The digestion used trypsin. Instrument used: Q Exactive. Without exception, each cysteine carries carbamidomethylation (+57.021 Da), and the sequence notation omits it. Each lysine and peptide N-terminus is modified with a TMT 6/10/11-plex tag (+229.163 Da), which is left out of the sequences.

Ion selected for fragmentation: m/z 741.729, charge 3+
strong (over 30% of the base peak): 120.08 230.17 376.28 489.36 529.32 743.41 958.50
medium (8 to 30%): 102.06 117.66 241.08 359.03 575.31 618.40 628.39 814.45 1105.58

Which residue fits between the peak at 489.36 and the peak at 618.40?
The observed gap, 129.04, agrees with the residue mass of glutamate (E), 129.04.

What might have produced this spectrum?
ALDVDASGFIEEEELK, probability 99%

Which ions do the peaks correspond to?
376.28: y_1
489.36: y_2
618.40: y_3
529.32: b_3
628.39: b_4
743.41: b_5
814.45: b_6
958.50: b_8
1105.58: b_9
102.06: E immonium
120.08: F immonium
230.17: intact tag

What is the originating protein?
Parvalbumin-7 (pvalb7, Q804W2), residues 50 to 65.

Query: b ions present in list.
b3, b4, b5, b6, b8 and b9.

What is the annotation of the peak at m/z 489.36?
The peak at m/z 489.36 comes from y_2, that is, the last 2 residues (LK), charge 1+.

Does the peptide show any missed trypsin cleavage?
None present.